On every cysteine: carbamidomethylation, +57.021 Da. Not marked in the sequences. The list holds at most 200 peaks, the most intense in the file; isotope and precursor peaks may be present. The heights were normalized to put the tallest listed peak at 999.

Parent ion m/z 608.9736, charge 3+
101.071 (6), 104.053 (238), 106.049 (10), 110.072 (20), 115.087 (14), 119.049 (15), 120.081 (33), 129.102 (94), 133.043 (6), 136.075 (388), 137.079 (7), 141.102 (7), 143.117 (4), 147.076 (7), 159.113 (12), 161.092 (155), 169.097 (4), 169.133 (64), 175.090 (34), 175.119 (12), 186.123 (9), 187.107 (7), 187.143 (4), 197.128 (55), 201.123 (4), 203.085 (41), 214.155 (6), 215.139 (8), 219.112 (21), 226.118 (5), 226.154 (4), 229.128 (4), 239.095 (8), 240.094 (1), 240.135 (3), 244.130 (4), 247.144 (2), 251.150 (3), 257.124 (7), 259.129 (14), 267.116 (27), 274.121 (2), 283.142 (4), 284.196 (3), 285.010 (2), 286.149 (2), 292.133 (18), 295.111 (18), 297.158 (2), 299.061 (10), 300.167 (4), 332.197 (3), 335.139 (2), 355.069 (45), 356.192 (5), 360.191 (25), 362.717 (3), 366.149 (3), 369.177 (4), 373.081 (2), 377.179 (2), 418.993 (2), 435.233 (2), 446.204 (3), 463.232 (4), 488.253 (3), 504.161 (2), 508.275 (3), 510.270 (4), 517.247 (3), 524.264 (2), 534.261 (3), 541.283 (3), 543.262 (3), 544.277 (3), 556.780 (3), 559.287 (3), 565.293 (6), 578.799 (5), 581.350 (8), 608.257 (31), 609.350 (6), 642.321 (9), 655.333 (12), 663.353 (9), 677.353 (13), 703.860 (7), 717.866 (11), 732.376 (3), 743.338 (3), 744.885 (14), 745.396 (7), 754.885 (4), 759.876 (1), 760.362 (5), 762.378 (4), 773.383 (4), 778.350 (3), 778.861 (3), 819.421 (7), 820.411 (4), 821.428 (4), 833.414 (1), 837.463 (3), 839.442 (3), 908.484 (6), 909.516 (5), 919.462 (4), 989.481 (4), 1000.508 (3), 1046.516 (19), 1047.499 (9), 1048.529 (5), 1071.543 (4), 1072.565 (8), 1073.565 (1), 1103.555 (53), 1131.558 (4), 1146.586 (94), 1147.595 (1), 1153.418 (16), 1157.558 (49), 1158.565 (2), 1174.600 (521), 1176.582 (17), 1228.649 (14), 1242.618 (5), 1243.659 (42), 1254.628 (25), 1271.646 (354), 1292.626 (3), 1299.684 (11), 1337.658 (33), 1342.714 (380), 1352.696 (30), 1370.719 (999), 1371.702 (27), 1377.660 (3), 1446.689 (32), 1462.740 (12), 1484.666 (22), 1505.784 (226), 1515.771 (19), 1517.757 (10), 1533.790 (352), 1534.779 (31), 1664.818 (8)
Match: KGNYAERVGAGAPVYMAA
P(correct): 90%
Modified residues: none; Error: +0.1 ppm; Bond coverage: 12 of 17; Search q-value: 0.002; Observed mass: 1823.899 Da
Identified fragments: imm(M) 104.053, imm(Y) 136.075, imm(Y) iso1 137.079, y2 161.092, b2-17 169.097, internal PV-28 169.133, internal MA-28 175.090, b2 186.123, internal PV 197.128, internal MA 203.085, internal GAP 226.118, internal GAGA 257.124, b5-17(2+) 259.129, internal YM-28 267.116, y3-18 274.121, b3-17 283.142, internal ER 286.149, y3 292.133, internal YM 295.111, internal AGAP 297.158, b3 300.167, internal PVY 360.191, internal YMA 366.149, a4 435.233, b4-17 446.204, b4 463.232, b9(2+) 488.253, b5-17 517.247, b5 534.261, b12-18(2+) 578.799, b14-17(2+) 677.353, b7 819.421, y16(2+) 820.411, b11 1103.555, b12-17 1157.558, b12-17 iso1 1158.565, b12 1174.600, a13 1243.659, b13-17 1254.628, b13 1271.646, b14-18 1352.696, b14 1370.719, a15 1505.784, b15-18 1515.771, b15 1533.790, b16 1664.818

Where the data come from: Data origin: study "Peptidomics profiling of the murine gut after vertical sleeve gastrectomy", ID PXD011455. Sampled organism(s): Mus musculus. Take into account that no protease digestion was applied to these peptides. Measurements were performed with Q Exactive as the instrument.